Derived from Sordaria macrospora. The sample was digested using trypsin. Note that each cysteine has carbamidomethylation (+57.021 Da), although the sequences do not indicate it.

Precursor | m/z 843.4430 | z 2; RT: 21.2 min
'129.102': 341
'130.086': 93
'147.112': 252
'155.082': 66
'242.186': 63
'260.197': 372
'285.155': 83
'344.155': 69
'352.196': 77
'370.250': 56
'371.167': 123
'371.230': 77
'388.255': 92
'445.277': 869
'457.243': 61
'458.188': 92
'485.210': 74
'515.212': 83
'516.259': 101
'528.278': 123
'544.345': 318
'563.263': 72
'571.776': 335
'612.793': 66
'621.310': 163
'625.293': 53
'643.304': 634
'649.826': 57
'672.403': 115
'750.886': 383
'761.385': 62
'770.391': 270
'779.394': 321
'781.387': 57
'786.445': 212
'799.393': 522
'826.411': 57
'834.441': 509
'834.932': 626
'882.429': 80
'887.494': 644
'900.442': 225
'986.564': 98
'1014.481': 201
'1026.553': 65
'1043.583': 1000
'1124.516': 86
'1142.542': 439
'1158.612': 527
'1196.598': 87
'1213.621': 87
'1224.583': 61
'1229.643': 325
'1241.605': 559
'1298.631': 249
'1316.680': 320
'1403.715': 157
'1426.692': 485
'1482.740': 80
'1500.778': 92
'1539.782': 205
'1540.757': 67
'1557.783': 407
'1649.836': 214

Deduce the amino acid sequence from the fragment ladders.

The precursor ion (m/z 843.4430, charge 2+) has a neutral mass of 1684.871 Da.

The y ladder begins at 19.018 (water plus a proton) and is read from the C-terminus:
y1 147.112: +128.094 = K
y2 260.197: +113.085 = L/I
y3 388.255: +128.058 = Q
y4 445.277: +57.022 = G
y5 544.345: +99.068 = V
y6 672.403: +128.058 = Q
y7 786.445: +114.042 = N
y8 887.494: +101.049 = T
y9 986.564: +99.070 = V
y10 1043.583: +57.019 = G
y11 1158.612: +115.029 = D
y12 1229.643: +71.031 = A
y13 1316.680: +87.037 = S
y14 1403.715: +87.035 = S
y15 1500.778: +97.063 = P
y16 1557.783: +57.005 = G
How far from the last y ion to MH+? 128.10 = K

The b ions, taken from the N-terminus, build up from a proton (1.007):
b(n) 457.243: +456.236 = a gap, not read here
b(n) 528.278: +71.035 = A
b(n) 643.304: +115.026 = D
b(n) 799.393: +156.089 = a gap that could be R, or G + V
b(n) 900.442: +101.049 = T
b(n) 1014.481: +114.039 = N
b(n) 1142.542: +128.061 = Q
b(n) 1241.605: +99.063 = V
b(n) 1298.631: +57.026 = G
b(n) 1426.692: +128.061 = Q
b(n) 1539.782: +113.090 = L/I
The gap from the last b ion to the whole peptide (MH+, less water) is 128.09, which corresponds to K

For the matched peptide, KGPSSADGVTNQVGQLK, the calculated mass is 1684.874 Da. Telling L from I takes more than these masses.

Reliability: almost certain
Identified fragments: 147.112 y1 | 260.197 y2 | 388.255 y3 | 445.277 y4 | 544.345 y5 | 672.403 y6 | 786.445 y7 | 887.494 y8 | 986.564 y9 | 1043.583 y10 | 1158.612 y11 | 1229.643 y12 | 1316.680 y13 | 1403.715 y14 | 1500.778 y15 | 750.886 y15++ | 1557.783 y16 | 779.394 y16++ | 457.243 b5 | 528.278 b6 | 643.304 b7 | 799.393 b9 | 900.442 b10 | 1014.481 b11 | 1142.542 b12 | 571.776 b12++ | 1241.605 b13 | 621.310 b13++ | 1298.631 b14 | 649.826 b14++ | 1426.692 b15 | 1539.782 b16 | 770.391 b16++ | 129.102 y1-H2O | 130.086 y1-NH3 | 242.186 y2-H2O | 371.230 y3-NH3 | 1026.553 y10-NH3 | 1540.757 y16-NH3 | 352.196 b4-H2O | 625.293 b7-H2O | 781.387 b9-H2O | 882.429 b10-H2O | 563.263 b12-NH3++ | 1224.583 b13-NH3 | 612.793 b13-NH3++ | 761.385 b16-H2O++ | 1213.621 a13 | 834.441 parent-H2O++ | 834.932 parent-NH3++ | 155.082 internal GP | 285.155 internal QVG | 344.155 internal TNQ | 458.188 internal PSSAD | 515.212 internal PSSADG